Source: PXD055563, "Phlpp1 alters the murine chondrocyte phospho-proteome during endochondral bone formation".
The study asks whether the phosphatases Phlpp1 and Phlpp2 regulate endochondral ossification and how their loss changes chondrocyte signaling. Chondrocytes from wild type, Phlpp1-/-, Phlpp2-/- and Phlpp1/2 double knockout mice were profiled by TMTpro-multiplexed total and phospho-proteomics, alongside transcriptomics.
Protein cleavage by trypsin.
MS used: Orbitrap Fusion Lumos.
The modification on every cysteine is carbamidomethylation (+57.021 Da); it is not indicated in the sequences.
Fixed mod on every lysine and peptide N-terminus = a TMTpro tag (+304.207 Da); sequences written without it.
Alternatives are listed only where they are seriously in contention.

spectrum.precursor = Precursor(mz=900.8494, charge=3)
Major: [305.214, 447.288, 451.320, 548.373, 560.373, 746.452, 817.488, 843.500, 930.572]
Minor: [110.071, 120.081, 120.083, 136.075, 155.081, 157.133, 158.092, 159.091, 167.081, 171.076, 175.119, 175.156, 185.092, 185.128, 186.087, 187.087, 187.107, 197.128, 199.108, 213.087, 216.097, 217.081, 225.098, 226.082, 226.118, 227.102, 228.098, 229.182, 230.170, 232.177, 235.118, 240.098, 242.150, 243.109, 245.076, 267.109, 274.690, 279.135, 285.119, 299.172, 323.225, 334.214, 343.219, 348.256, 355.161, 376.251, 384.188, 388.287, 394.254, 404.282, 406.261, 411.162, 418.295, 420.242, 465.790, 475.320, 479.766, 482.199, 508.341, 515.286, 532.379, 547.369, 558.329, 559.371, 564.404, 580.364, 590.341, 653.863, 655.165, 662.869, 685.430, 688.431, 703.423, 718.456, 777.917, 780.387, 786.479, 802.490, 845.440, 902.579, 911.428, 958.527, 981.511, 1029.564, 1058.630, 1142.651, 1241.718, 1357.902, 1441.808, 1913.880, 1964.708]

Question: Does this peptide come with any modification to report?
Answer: Yes, the peptide bears deamidation on N16.

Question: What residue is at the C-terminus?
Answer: K (lysine).

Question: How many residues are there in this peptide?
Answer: 21 residues.

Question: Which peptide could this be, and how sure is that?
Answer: AALWALQGGTSVVIAN[Deamidated]GTHPK
ID confidence: 0.99

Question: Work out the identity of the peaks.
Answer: 110.07 H immonium; 157.13 AL-28 internal; 158.09 QG-28 internal; 159.09 W immonium; 185.13 AL internal; 186.09 QG internal; 187.11 SV internal; 216.10 GGT internal; 235.12 HP internal; 242.15 LQ internal; 243.11 QGG internal; 274.69 y2^2+; 299.17 LQG internal; 305.21 intact tag; 343.22 y3^2+; 348.26 a1; 376.25 b1; 411.16 N[Deamidated]GTH internal; 447.29 b2; 451.32 y1; 479.77 y6^2+; 515.29 y7^2+; 532.38 a3; 548.37 y2; 560.37 b3; 685.43 y3; 718.46 a4; 746.45 b4; 786.48 y4; 817.49 b5; 843.50 y5; 902.58 a6; 930.57 b6; 958.53 y6; 1029.56 y7; 1058.63 b7; 1142.65 y8; 1241.72 y9; 1441.81 b12-18

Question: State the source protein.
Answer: Delta-1-pyrroline-5-carboxylate synthase (Aldh18a1, Q9Z110), residues 314 to 334.

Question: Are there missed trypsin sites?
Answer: No site was missed.

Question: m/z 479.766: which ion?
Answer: m/z 479.766: y6^2+, the last 6 residues (NGTHPK), charge 2+.